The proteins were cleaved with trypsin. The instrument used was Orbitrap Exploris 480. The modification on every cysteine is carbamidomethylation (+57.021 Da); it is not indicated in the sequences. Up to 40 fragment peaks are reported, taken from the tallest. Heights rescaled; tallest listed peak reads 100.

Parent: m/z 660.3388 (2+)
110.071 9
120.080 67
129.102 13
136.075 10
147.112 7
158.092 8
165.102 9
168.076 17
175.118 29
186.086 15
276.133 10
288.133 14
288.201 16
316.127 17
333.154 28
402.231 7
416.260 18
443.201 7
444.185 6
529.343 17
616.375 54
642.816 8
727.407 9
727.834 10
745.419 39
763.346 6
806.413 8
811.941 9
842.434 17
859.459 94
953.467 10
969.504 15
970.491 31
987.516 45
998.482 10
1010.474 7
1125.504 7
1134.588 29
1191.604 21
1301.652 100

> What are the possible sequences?
QGFQNESLQLR [99%]

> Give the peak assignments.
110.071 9 unassigned
120.080 67 immonium F
129.102 13 unassigned
136.075 10 unassigned
147.112 7 unassigned
158.092 8 a2
165.102 9 unassigned
168.076 17 b2-H2O
175.118 29 y1
186.086 15 b2
276.133 10 FQ internal
288.133 14 unassigned
288.201 16 y2
316.127 17 b3-NH3
333.154 28 b3
402.231 7 unassigned
416.260 18 y3
443.201 7 b4-H2O
444.185 6 b4-NH3
529.343 17 y4
616.375 54 y5
642.816 8 unassigned
727.407 9 y6-H2O
727.834 10 unassigned
745.419 39 y6
763.346 6 unassigned
806.413 8 unassigned
811.941 9 unassigned
842.434 17 y7-NH3
859.459 94 y7
953.467 10 unassigned
969.504 15 y8-H2O
970.491 31 y8-NH3
987.516 45 y8
998.482 10 unassigned
1010.474 7 unassigned
1125.504 7 unassigned
1134.588 29 y9
1191.604 21 y10
1301.652 100 unassigned

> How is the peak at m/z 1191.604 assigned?
m/z 1191.604 is identified as y10, representing the last 10 residues (GFQNESLQLR), charge 1+.

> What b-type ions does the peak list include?
b2 and b3.